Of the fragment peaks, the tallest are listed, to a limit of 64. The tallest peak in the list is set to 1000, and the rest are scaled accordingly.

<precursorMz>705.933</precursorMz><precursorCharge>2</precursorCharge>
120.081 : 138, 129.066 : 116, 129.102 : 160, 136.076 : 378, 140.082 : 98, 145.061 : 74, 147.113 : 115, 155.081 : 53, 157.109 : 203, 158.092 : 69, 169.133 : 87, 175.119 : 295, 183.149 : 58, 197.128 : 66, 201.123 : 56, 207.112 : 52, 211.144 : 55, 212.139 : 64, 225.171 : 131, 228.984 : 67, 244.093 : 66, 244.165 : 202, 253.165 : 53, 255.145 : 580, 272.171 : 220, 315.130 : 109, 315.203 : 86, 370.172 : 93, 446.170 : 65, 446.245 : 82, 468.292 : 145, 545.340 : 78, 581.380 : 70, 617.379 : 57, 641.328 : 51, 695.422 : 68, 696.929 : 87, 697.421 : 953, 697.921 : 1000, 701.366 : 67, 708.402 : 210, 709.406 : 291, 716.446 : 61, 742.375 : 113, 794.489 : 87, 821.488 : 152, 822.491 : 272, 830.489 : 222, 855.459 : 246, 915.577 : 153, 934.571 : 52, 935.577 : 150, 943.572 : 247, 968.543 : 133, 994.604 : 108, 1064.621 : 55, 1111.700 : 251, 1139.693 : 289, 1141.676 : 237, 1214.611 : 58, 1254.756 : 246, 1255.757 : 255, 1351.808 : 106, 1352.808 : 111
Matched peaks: 175.119: y1+; 272.171: y2+; 468.292: y4+; 581.380: y5+; 695.422: y6+; 794.489: y7+; 994.604: y9+; 1141.676: y10+; 1254.756: y11+; 617.379: b5+; 716.446: b6+; 830.489: b7+; 943.572: b8+; 1139.693: b10+; 157.109: y1-H2O+; 158.092: y1-NH3+; 255.145: y2-NH3+; 253.165: b2-NH3+; 915.577: a8+; 1111.700: a10+; 696.929: p-H2O++; 697.421: p-NH3++; 169.133: PV-CO internal; 183.149: IP-CO internal; 197.128: PV internal; 201.123: SL internal; 211.144: IP internal; 120.081: imm. F; 697.921: p-NH3++ iso1; 1255.757: y11+ iso1
Match: RLFSLVNIPVPR [very strong]
Modifications: none; Formula: C66H111N19O15; Backbone bonds with an ion: 9 of 11
Apparently also in the isolation window: SGSDELIYASLVR (2+), giving 145.061: b2+; 545.340: y5+; 708.402: y6+; 821.488: y7+; 934.571: y8+

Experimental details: Experimental condition: organism: Metallosphaera javensis and Candidatus Micrarchaeota ARM-1; material: whole cells; treatment: co-culture with symbiont ARM-1. Digestion enzyme: trypsin. The measurements used Orbitrap Exploris 480 as the mass spectrometer and HCD for fragmentation.